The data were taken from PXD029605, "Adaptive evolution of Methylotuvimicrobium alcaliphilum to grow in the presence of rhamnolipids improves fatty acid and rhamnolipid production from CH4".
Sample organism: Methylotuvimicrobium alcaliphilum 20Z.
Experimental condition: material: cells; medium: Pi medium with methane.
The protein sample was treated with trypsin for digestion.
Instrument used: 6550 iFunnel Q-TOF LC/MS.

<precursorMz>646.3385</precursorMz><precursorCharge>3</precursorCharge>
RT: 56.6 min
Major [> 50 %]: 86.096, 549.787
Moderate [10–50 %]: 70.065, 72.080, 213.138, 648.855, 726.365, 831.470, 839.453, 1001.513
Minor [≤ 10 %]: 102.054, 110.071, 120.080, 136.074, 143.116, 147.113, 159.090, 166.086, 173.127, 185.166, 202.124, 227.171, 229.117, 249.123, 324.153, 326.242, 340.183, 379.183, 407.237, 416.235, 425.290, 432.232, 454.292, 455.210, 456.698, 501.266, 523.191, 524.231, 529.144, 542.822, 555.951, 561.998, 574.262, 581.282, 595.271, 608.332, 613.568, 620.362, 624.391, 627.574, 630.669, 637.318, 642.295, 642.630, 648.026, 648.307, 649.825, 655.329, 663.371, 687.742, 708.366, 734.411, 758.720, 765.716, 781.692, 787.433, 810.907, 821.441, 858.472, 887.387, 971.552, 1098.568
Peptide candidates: {"DPELSIAIPPEEDIASIK": 0.90}
Modifications: none; Elemental formula: C86H141N19O31; Precursor mass error: -5.4 ppm; Share of listed intensity explained: 54%; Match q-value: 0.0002; From protein: Na(+)-translocating NADH-quinone reductase subunit C (nqrC, G4STG1); Measured neutral mass: 1935.994 Da
Peak annotations:
- Imm-P, 70.065
- Imm-L/I, 86.096
- Imm-E, 102.054
- y1, 147.113
- int. DI, 229.117
- int. PPE, 324.153
- b4, 455.210
- y9^2, 501.266
- b5-H2O, 524.231
- y10^2, 549.787
- b6-H2O, 637.318
- b6, 655.329
- b7, 726.365
- b8-H2O, 821.441
- b8, 839.453
- y9, 1001.513
- y10, 1098.568